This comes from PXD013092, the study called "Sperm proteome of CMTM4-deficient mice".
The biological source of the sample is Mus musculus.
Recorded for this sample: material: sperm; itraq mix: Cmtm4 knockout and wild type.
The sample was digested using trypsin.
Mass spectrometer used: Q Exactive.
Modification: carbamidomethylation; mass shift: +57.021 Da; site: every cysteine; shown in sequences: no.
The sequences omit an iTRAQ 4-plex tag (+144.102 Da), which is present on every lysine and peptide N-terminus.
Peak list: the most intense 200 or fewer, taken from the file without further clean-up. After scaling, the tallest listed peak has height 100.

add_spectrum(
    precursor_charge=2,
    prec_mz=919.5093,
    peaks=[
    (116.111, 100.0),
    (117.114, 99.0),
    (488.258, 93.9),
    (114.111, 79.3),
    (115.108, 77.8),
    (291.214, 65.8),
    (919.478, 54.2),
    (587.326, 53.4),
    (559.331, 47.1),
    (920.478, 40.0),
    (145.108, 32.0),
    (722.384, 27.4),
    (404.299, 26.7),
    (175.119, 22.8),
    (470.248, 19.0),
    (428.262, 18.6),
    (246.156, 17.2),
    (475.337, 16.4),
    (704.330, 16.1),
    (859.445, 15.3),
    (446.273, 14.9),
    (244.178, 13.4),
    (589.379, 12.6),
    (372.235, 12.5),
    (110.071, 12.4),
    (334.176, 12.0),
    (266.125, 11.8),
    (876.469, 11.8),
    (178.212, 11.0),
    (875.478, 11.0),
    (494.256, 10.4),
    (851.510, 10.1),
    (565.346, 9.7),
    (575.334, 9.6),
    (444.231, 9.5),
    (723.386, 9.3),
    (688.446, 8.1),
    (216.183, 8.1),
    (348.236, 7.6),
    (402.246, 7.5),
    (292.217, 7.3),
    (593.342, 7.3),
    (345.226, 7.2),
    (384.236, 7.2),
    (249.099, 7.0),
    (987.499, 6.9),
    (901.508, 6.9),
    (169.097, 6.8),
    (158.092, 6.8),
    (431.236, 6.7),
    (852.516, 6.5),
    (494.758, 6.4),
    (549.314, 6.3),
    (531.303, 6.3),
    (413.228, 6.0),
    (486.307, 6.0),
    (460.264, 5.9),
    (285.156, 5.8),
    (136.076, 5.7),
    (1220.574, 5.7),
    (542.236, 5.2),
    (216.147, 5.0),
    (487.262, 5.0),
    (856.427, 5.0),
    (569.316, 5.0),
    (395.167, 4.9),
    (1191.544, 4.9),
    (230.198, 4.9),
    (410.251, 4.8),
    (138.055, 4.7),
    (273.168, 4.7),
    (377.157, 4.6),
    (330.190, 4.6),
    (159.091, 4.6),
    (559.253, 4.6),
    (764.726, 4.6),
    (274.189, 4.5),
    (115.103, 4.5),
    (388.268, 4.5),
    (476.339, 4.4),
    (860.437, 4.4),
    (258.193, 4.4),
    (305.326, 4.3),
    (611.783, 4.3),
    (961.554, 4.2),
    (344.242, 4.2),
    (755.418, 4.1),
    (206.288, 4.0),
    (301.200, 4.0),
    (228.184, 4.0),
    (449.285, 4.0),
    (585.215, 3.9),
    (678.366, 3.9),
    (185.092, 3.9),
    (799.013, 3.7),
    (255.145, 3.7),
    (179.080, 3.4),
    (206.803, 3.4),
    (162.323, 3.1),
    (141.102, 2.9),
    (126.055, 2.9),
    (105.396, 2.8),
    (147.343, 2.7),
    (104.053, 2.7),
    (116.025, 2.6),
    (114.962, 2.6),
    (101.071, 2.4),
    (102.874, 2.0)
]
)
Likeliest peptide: VTTFEHQYVNAIK
How sure: 0.99
Runners-up: -
Calculated mass: 1836.9978 Da
Intensity explained: 52%
Cleavages seen: 12 of 12
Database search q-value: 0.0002
Measured neutral mass: 1837.004 Da
Order taken from the database: none
Peak labels:
m/z 116.111: tag reporter
m/z 117.114: tag reporter
m/z 114.111: tag reporter
m/z 115.108: tag reporter
m/z 291.214: y1
m/z 145.108: whole tag
m/z 722.384: b5
m/z 404.299: y2
m/z 428.262: b3-H2O
m/z 475.337: y3
m/z 859.445: b6
m/z 446.273: b3
m/z 244.178: b1
m/z 589.379: y4
m/z 110.071: Imm-H
m/z 494.256: b7^2
m/z 851.510: y6
m/z 565.346: a4
m/z 575.334: b4-H2O
m/z 723.386: b5 iso1
m/z 688.446: y5
m/z 216.183: a1
m/z 292.217: y1 iso1
m/z 593.342: b4
m/z 345.226: b2
m/z 987.499: b7
m/z 852.516: y6 iso1
m/z 494.758: b7^2 iso1
m/z 285.156: internal-VNA
m/z 136.076: Imm-Y
m/z 542.236: internal-FEHQ
m/z 395.167: internal-EHQ
m/z 377.157: internal-EHQ-H2O
m/z 274.189: y1-NH3
m/z 115.103: tag reporter
m/z 476.339: y3 iso1
m/z 101.071: Imm-Q